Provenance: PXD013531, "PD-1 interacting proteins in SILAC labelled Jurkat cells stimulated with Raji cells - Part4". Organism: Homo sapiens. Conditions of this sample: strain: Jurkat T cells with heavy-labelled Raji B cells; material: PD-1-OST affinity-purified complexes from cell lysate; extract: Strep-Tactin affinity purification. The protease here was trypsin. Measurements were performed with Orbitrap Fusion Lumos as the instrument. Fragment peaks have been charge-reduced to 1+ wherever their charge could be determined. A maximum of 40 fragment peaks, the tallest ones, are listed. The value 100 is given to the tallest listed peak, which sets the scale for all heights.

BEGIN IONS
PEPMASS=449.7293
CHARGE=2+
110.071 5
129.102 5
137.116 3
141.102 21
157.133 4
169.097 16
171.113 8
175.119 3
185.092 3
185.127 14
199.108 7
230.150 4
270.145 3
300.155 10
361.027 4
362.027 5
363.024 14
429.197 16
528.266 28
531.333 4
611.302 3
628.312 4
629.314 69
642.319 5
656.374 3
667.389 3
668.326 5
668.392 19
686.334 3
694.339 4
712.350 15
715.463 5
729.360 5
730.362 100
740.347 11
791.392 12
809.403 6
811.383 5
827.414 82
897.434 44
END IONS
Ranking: {"APTTVEDR[Label:13C(6)15N(4)]": 0.99}
Elemental formula: C30[13C]6H61N7[15N]4O15
Precursor mass error: +1.0 ppm
Cleavages seen: 7 of 7
Source protein: Golgi reassembly-stacking protein 2 (GORASP2, Q9H8Y8)
Position in protein: 421-428
Taxon: Homo sapiens
Measured neutral mass: 897.444 Da
Assigned peaks: a2 141.102 | b2 169.097 | PT-CO internal 171.113 | y1 185.127 | PT internal 199.108 | b3 270.145 | y2 300.155 | y3 429.197 | y4 528.266 | y5-H2O 611.302 | y5 629.314 | y6-H2O 712.350 | y6 730.362 | y7-H2O 809.403 | y7 827.414